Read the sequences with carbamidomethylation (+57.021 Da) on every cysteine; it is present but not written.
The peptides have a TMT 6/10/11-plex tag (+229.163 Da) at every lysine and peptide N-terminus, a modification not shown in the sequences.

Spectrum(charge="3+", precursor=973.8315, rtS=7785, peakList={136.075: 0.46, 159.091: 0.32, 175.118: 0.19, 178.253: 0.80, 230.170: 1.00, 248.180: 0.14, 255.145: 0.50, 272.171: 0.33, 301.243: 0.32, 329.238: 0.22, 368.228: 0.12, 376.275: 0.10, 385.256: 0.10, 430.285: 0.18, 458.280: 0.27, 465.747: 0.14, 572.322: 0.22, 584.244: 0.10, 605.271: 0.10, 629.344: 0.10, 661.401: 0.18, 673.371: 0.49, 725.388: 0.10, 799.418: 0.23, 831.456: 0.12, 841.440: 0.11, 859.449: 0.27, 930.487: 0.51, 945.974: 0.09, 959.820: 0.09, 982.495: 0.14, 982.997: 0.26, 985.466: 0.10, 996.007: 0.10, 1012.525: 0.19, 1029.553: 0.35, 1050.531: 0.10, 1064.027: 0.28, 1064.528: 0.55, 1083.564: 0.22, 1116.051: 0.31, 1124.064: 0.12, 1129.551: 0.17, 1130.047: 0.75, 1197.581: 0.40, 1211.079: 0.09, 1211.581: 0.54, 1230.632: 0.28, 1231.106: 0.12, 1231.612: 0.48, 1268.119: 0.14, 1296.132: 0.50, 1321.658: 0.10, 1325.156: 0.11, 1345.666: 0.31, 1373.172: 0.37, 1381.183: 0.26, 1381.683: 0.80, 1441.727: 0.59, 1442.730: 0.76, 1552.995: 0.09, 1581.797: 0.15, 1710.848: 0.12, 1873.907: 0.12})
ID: VEGGTWAVYERPNFAGYMYILPR isolated at M+1
Reliability: likely
Runners-up: VEGGTWAVYERPN(+0.98)FAGYMYILPR (unlikely)
Source protein: Gamma-crystallin S (CRYGS, P06504); Protein's organism: Bos taurus; Observed mass: 2918.473 Da (M+1 peak)
Assignments under the best match:
| m/z | ion |
|---|---|
| 136.08 | imm Y |
| 159.09 | imm W |
| 175.12 | y1 |
| 230.17 | tag ion |
| 255.15 | y2-17 |
| 272.17 | y2 |
| 301.24 | a1 |
| 329.24 | b1 |
| 368.23 | y3-17 |
| 385.26 | y3 |
| 430.29 | a2 |
| 458.28 | b2 |
| 572.32 | b4 |
| 661.40 | y5 |
| 673.37 | b5 |
| 799.42 | y13^2 |
| 831.46 | a6 |
| 841.44 | b6-18 |
| 859.45 | b6 |
| 930.49 | b7 |
| 982.50 | b16^2 |
| 983.00 | b16^2 13C |
| 1012.53 | y8 |
| 1029.55 | b8 |
| 1064.03 | b17^2 |
| 1064.53 | b17^2 13C |
| 1083.56 | y9 |
| 1129.55 | b18^2 |
| 1130.05 | b18^2 13C |
| 1211.08 | b19^2 |
| 1211.58 | b19^2 13C |
| 1230.63 | y10 |
| 1231.11 | y21^2 |
| 1231.61 | y21^2 13C |
| 1321.66 | b10 |
| 1441.73 | y12 |
| 1442.73 | y12 13C |

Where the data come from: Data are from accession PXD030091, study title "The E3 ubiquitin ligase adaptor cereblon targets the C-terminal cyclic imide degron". The study covers Homo sapiens and Bos taurus. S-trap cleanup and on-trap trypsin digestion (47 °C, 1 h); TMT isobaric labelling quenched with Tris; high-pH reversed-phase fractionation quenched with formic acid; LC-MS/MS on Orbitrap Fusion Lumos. Sample conditions: material: eye lens; extract: tryptic peptides, high-pH reversed-phase fraction; fraction: 4. Protease used: trypsin. Tandem mass spectra were obtained on Orbitrap Fusion Lumos by means of HCD fragmentation.